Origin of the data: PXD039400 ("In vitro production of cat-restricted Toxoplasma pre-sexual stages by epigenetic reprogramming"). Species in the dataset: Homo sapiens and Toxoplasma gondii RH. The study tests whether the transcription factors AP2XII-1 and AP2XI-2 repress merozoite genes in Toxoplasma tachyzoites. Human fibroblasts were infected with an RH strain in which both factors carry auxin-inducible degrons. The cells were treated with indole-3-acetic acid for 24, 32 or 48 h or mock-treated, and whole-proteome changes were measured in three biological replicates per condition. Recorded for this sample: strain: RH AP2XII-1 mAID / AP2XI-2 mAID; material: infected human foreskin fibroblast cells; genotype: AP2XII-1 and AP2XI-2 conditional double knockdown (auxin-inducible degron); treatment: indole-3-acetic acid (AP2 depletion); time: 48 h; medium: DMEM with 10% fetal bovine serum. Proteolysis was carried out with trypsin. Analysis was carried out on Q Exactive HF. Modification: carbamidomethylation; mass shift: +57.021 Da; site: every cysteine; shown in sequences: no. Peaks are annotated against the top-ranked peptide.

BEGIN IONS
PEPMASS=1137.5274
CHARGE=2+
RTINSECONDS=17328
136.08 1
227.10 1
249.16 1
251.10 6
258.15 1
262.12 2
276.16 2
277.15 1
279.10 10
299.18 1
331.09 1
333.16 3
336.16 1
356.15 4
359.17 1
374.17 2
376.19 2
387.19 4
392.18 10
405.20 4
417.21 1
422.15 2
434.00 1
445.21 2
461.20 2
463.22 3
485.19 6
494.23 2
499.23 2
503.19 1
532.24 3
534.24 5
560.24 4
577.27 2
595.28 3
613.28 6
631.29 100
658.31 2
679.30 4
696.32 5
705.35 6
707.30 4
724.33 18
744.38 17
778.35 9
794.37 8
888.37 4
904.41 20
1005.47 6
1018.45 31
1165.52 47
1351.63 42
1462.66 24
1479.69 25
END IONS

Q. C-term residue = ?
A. Lysine, symbol K.

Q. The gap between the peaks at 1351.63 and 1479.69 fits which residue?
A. Subtraction gives 128.06, which matches the residue mass of glutamine (Q) (128.06).

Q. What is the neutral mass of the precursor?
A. M = (m/z − 1.00728) × 2 = 2273.040 Da.

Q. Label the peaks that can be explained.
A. 631.29 is y5+, 1165.52 is y9+, 1351.63 is y11+, 1018.45 is y8+, 1479.69 is y12+, 1462.66 is y12-NH3+, 904.41 is y7+, 724.33 is b6+, 744.38 is y6+, 279.10 is b2+, 392.18 is b3+, 778.35 is b7-NH3+, 251.10 is a2+, 485.19 is internal-PEEE, 613.28 is y5-H2O+, 534.24 is y4+, 387.19 is y3-H2O+, 707.30 is b6-NH3+, 405.20 is y3+, 356.15 is internal-PEE, 560.24 is b5-NH3+, 463.22 is b4+, 333.16 is internal-ANF, 577.27 is b5+, 374.17 is b3-H2O+, 276.16 is y2+, 445.21 is b4-H2O+, 262.12 is internal-NF, 422.15 is internal-FNC, 258.15 is y2-H2O+, 227.10 is internal-PE, 249.16 is internal-YL-CO, 277.15 is internal-YL, 136.08 is imm. Y

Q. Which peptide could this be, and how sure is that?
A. DYLANFAQSVFNCLPEEEK
Confidence: firm

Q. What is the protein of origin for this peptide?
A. phosphoglucomutase (alpha-D-glucose-1,6-bisphosphate-dependent) (BN1205_033350, A0A0F7USE7, Toxoplasma gondii), residues 60 to 78.